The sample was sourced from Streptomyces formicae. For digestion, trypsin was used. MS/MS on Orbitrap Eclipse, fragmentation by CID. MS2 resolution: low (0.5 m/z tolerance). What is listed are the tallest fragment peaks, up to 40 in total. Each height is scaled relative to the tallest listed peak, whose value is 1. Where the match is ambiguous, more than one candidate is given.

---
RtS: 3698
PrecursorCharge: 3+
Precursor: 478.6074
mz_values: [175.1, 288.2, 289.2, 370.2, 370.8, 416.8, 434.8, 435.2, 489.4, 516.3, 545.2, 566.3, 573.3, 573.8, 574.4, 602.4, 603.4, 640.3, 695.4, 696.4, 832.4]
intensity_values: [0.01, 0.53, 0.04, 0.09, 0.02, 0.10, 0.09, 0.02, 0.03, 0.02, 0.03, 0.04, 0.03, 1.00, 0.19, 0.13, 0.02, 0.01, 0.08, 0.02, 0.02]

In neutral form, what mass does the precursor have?
By the relation M = (m/z − 1.00728) × 3, M is 1432.800 Da.

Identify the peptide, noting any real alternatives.
(tmtpro)-AIIHEYDLR, high, 99%

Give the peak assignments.
288.2  y2
566.3  y4
695.4  y5
832.4  y6
416.8  y6++
489.4  b2
602.4  b3
370.2  b4++
434.8  b5++
573.8  b7++
603.4  b3 isotope
696.4  y5 isotope

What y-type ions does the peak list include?
y2, y4, y5 and y6.

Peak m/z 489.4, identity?
What appears at m/z 489.4 is b2, namely the first 2 residues (AI), charge 1+.

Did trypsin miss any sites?
Count: 0.

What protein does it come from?
DUF4287 domain-containing protein (KY5_3280, A0A291Q9Q9), residues 61 to 69; number of other genes with the same peptide: 1.